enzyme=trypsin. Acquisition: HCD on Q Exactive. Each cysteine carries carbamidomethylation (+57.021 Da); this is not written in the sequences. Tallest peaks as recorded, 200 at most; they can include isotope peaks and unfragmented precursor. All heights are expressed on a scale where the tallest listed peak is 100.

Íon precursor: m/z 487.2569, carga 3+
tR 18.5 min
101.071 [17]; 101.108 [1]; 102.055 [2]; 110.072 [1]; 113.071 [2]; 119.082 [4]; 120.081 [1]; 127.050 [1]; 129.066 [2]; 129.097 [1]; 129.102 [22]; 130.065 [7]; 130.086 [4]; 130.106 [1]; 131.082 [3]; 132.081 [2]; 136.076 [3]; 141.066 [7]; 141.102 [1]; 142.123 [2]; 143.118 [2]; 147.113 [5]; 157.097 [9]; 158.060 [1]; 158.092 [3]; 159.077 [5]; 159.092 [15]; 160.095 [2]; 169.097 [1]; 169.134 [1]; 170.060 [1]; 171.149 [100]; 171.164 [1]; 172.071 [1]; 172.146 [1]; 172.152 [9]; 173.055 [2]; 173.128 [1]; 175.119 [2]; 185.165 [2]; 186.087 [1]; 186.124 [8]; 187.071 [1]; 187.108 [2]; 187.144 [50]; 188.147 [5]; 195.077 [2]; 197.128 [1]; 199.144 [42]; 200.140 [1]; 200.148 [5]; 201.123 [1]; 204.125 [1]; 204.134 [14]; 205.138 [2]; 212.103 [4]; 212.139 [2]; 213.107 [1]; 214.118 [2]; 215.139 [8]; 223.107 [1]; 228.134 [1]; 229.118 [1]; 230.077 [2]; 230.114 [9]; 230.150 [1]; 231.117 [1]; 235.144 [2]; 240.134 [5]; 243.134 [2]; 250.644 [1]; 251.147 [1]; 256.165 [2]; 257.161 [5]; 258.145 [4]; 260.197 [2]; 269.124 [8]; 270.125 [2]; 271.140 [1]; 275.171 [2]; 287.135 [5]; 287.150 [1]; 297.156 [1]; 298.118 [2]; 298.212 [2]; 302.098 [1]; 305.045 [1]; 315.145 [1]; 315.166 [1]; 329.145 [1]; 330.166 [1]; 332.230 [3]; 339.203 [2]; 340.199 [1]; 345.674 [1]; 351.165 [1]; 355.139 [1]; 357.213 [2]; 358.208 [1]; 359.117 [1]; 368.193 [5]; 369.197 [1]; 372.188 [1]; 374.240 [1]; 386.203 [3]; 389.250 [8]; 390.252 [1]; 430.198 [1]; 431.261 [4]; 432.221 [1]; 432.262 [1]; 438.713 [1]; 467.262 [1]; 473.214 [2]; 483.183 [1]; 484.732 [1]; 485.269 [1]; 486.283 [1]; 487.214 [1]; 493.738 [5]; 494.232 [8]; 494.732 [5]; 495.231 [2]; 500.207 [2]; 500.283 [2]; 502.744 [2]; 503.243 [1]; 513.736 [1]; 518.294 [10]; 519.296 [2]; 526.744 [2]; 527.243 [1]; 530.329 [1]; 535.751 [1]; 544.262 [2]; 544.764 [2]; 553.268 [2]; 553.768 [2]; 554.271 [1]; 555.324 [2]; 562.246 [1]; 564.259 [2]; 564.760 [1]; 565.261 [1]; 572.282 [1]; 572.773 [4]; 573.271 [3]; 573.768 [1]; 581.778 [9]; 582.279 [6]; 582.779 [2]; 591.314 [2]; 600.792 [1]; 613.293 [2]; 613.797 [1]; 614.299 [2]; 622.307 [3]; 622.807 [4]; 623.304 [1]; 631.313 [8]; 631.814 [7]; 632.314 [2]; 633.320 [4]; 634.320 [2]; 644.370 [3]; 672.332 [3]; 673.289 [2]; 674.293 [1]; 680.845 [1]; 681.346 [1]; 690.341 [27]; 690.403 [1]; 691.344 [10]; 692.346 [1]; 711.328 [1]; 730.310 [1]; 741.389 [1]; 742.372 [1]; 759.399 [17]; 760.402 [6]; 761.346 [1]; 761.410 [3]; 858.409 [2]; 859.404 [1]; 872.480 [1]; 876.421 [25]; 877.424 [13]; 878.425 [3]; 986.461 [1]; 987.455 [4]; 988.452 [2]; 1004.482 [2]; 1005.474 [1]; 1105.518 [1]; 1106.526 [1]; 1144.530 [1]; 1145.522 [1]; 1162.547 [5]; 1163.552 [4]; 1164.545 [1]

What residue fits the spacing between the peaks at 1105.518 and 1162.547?
Gap 57.029: glycine (G), residue mass 57.021.

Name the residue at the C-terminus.
Lysine (K)

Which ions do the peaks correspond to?
y1 +K: 147.113
y2 +G: 204.134
y3 +K: 332.230
y4 +G: 389.250
y5 +E: 518.294
y6 +D: 633.320
y7 +G: 690.341
y7²⁺: 345.674
y8 +W: 876.421
y8²⁺: 438.713
y9 +Q: 1004.482
y9²⁺: 502.744
y10 +T: 1105.518
y10²⁺: 553.268
y11 +G: 1162.547
y11²⁺: 581.778
y12²⁺ +V: 631.313
y13²⁺ +V: 680.845
b2 +VV: 199.144
b3 +V: 298.212
y1-H2O: 129.102
y1-NH3: 130.086
y2-H2O: 186.124
y2-NH3: 187.108
y5-H2O: 500.283
y5-H2O²⁺: 250.644
y7-H2O: 672.332
y8-H2O: 858.409
y8-NH3²⁺: 430.198
y9-H2O: 986.461
y9-NH3: 987.455
y9-H2O²⁺: 493.738
y9-NH3²⁺: 494.232
y10-H2O²⁺: 544.262
y11-H2O: 1144.530
y11-H2O²⁺: 572.773
y12-H2O²⁺: 622.307
a2: 171.149
int GT-CO: 131.082
int GT-H2O: 141.066
int VG: 157.097
int GT: 159.077
int GD: 173.055
int EG: 187.071
int TQ-H2O: 212.103
int TQ: 230.114
int VGT-H2O: 240.134
int VVG: 256.165
int VGT: 258.145
int GTQ-H2O: 269.124
int GTQ: 287.135
int QW-CO: 287.150
int EGK-H2O: 297.156
int GDE: 302.098
int QW: 315.145
int EGK: 315.166
int VVGT: 357.213
int GDEG: 359.117
int EGKG: 372.188
int VGTQ: 386.203
int GTQW: 473.214
immonium Q: 101.071
immonium K: 101.108
immonium E: 102.055
immonium W: 159.092
y1-H2O+i: 130.106
immonium W+i: 160.095
b2+i: 200.148
y2+i: 205.138
int TQ-H2O+i: 213.107
int TQ+i: 231.117
y5-H2O²⁺+i: 251.147
int GTQ-H2O+i: 270.125
y4+i: 390.252
y9-NH3²⁺+i: 494.732
y9-NH3²⁺+2i: 495.231
y9²⁺+i: 503.243
y5+i: 519.296
y10-H2O²⁺+i: 544.764
y10²⁺+i: 553.768
y10²⁺+2i: 554.271
y11-H2O²⁺+i: 573.271
y11-H2O²⁺+2i: 573.768
y11²⁺+i: 582.279
y11²⁺+2i: 582.779
y12-H2O²⁺+i: 622.807
y12-H2O²⁺+2i: 623.304
y12²⁺+i: 631.814
y12²⁺+2i: 632.314
y6+i: 634.320
y13²⁺+i: 681.346
y7+i: 691.344
y7+2i: 692.346
y8+i: 877.424
y8+2i: 878.425
y9-NH3+i: 988.452
y10+i: 1106.526
y11+i: 1163.552
y11+2i: 1164.545

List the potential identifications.
VVVGTQWGDEGKGK (confident, 99%)
Likely interfering peptide: TIDNVGNIK (2+), giving b2 215.139, y2 260.197, b3 330.166, y3 374.240, y4 431.261, y5 530.329, y6 644.370, y7 759.399, y8 872.480